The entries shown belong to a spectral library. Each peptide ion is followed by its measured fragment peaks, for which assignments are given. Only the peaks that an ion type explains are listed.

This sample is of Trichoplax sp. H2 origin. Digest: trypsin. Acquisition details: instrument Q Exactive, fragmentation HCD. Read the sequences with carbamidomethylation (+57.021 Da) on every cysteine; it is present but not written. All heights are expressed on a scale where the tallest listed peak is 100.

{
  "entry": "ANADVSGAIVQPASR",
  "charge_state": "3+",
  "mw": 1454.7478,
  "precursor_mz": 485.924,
  "ms2": [[70.066,21,"imm P"],[72.081,75,"imm V"],[84.045,14,"imm Q-NH3"],[86.097,100,"imm L/I"],[87.055,2,"imm N"],[101.071,15,"imm Q"],[129.066,2,"int GA"],[158.092,2,"a2+"],[169.061,4,"b2-NH3+"],[175.119,9,"y1+"],[186.087,13,"b2+"],[187.108,2,"int VS"],[215.624,10,"y4++"],[216.098,2,"int SGA"],[228.134,10,"int VQ"],[262.148,2,"y2+"],[270.647,3,"y5-H2O++"],[329.183,2,"y6++"],[333.187,6,"y3+"],[413.214,2,"y4-NH3+"],[430.240,50,"y4+"],[541.268,8,"y5-NH3+"],[558.296,12,"y5+"],[657.365,10,"y6+"],[669.276,2,"b8-NH3+"],[770.458,2,"y7+"]]
}
Probability correct: 99%

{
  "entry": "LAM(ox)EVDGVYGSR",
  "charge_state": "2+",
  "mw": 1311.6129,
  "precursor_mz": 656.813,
  "ms2": [[136.076,100,"imm Y"],[157.133,17,"a2+"],[175.119,34,"y1+"],[185.128,19,"b2+"],[277.083,16,"int M(ox)E"],[319.170,10,"y3+"],[376.152,18,"int M(ox)EV"],[482.235,50,"y4+"],[638.319,47,"y6+"],[753.354,92,"y7+"],[852.413,35,"y8+"],[963.440,14,"y9-H2O+"],[981.460,43,"y9+"]]
}
Probability correct: 99%

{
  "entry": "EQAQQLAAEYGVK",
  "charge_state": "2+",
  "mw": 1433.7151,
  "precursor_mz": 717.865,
  "ms2": [[101.071,17,"imm Q"],[102.055,13,"a1+"],[129.102,15,"y1-H2O+"],[130.086,13,"y1-NH3+"],[136.075,26,"imm Y"],[147.113,20,"y1+"],[200.103,39,"int QA"],[240.097,100,"b2-H2O+"],[241.081,10,"b2-NH3+"],[257.123,9,"int QQ"],[258.109,36,"b2+"],[303.203,25,"y3+"],[311.135,70,"b3-H2O+"],[328.162,29,"int QAQ"],[329.146,13,"b3+"],[439.192,22,"b4-H2O+"],[456.222,4,"int QAQQ"],[457.204,5,"b4+"],[466.265,36,"y4+"],[480.760,4,"y9-H2O++"],[544.788,10,"y10-H2O++"],[567.252,24,"b5-H2O+"],[577.298,3,"y5-H2O+"],[595.308,22,"y5+"],[666.348,46,"y6+"],[680.331,9,"b6-H2O+"],[737.381,65,"y7+"],[850.466,45,"y8+"],[961.497,22,"y9-NH3+"],[978.525,29,"y9+"],[1106.579,15,"y10+"],[1177.621,34,"y11+"]]
}
Probability correct: 99%

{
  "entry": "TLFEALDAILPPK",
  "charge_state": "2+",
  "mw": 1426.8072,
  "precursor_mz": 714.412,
  "ms2": [[120.080,58,"imm F"],[129.102,20,"y1-H2O+"],[130.086,7,"y1-NH3+"],[147.111,5,"y1+"],[187.144,99,"a2+"],[215.139,40,"b2+"],[244.164,19,"y2+"],[341.217,100,"y3+"],[454.295,7,"y4+"],[937.568,9,"y9+"],[1066.594,8,"y10+"],[1213.664,20,"y11+"]]
}
Probability correct: 99%